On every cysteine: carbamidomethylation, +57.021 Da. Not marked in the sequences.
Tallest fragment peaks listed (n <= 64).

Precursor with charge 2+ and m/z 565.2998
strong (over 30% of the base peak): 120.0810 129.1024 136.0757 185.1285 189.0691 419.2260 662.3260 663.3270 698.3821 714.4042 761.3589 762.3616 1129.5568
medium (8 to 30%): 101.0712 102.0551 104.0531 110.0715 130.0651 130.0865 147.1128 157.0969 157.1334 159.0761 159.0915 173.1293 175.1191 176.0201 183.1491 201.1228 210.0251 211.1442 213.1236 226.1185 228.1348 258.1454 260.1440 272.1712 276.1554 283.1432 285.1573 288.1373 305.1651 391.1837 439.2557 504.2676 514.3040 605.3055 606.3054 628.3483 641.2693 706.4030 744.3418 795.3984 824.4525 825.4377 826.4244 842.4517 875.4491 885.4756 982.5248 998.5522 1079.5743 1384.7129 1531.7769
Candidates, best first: {"MGVQPIIDEK": 0.99}
Elemental formula: C49H84N12O16S
Monoisotopic mass: 1128.5849 Da
Precursor error: +0.1 ppm
Share of listed intensity explained: 30%
Bond coverage: 8 of 9
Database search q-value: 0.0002
Measured neutral mass: 1128.585 Da
Order taken from the database: P5-I6
Annotated peaks:
m/z 714.4042: y6
m/z 129.1024: y1-18
m/z 189.0691: b2
m/z 147.1128: y1
m/z 288.1373: b3
m/z 825.4377: y7-17
m/z 101.0712: Q immonium
m/z 104.0531: M immonium
m/z 504.2676: y4
m/z 258.1454: y2-18
m/z 130.0865: y1-17
m/z 276.1554: y2
m/z 391.1837: y3
m/z 285.1573: internal GVQ
m/z 439.2557: internal PIID
m/z 998.5522: y9
m/z 824.4525: y7-18
m/z 260.1440: a3
m/z 102.0551: E immonium

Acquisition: The peptides result from digestion with trypsin. Fragment peaks have been charge-reduced to 1+ wherever their charge could be determined.